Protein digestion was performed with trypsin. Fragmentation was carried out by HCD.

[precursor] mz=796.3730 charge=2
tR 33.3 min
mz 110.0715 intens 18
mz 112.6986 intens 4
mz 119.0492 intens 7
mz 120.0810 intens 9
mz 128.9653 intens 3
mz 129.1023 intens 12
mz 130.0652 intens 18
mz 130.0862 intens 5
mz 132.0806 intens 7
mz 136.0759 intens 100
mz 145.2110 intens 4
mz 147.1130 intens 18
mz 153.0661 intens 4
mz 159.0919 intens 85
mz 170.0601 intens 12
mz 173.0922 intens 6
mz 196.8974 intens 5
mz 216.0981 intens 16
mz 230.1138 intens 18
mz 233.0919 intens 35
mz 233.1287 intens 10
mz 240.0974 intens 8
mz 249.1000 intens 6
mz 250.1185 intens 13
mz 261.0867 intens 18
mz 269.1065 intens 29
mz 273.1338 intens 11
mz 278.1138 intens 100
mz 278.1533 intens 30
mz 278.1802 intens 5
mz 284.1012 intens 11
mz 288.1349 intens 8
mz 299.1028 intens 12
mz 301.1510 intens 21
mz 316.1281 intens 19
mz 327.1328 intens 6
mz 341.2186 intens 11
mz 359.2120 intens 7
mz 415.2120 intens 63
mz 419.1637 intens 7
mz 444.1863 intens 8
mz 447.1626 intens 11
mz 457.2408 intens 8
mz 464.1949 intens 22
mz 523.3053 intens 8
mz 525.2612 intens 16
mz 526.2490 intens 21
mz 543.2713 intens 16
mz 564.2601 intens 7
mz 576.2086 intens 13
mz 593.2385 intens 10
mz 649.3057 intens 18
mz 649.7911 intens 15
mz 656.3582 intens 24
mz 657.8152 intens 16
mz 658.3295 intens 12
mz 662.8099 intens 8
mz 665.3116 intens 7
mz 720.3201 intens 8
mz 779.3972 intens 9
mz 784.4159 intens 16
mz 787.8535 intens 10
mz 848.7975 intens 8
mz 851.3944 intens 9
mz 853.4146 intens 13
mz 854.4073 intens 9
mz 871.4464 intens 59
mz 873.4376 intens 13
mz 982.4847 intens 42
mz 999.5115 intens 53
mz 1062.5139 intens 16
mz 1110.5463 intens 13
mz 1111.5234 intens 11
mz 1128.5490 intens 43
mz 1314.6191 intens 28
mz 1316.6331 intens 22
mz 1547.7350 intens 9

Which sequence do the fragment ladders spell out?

Precursor neutral mass is 1590.731 Da (m/z 796.3730, charge state 2+).

Take water plus a proton (19.018) as the start and read the y series from the C-terminus:
y1 147.1130: +128.0952 = K
y2 278.1533: +131.0403 = M
y3 415.2120: +137.0587 = H
y4 543.2713: +128.0593 = Q
y5 656.3582: +113.0869 = L/I
y6 784.4159: +128.0577 = Q
y7 871.4464: +87.0305 = S
y8 999.5115: +128.0651 = Q
y9 1128.5490: +129.0375 = E
y10 1314.6191: +186.0701 = W
Last y ion to MH+: 277.12 = a gap that may be N + Y (this step gives no order)

The b series goes from the N-terminus, and its starting value is a proton (1.007):
b2 278.1138: +277.1065 = a gap that may be N + Y (this step gives no order)
b3 464.1949: +186.0811 = W
b4 593.2385: +129.0436 = E

These steps get as far as <gap 277.1065>WEQSQLQHMK, leaving the gaps open. Each L may be isoleucine.

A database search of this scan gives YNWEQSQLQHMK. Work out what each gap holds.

The gap of 277.1065 is YN, calculated 277.106.
Peptide mass: 1590.725 Da (calculated).

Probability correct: 0.99
Ion assignments:
m/z 110.0715: imm H
m/z 129.1023: y1-H2O
m/z 130.0862: y1-NH3
m/z 136.0759: imm Y
m/z 147.1130: y1
m/z 159.0919: imm W
m/z 216.0981: internal QS
m/z 250.1185: a2
m/z 261.0867: b2-NH3
m/z 269.1065: internal HM
m/z 278.1138: b2
m/z 278.1533: y2
m/z 288.1349: internal WE-CO
m/z 316.1281: internal WE
m/z 415.2120: y3
m/z 444.1863: internal WEQ
m/z 447.1626: b3-NH3
m/z 457.2408: internal QSQL
m/z 464.1949: b3
m/z 525.2612: y4-H2O
m/z 526.2490: y4-NH3
m/z 543.2713: y4
m/z 576.2086: b4-NH3
m/z 593.2385: b4
m/z 649.3057: y10-NH3 2+
m/z 656.3582: y5
m/z 657.8152: y10 2+
m/z 784.4159: y6
m/z 787.8535: precursor-NH3 2+
m/z 871.4464: y7
m/z 982.4847: y8-NH3
m/z 999.5115: y8
m/z 1110.5463: y9-H2O
m/z 1111.5234: y9-NH3
m/z 1128.5490: y9
m/z 1314.6191: y10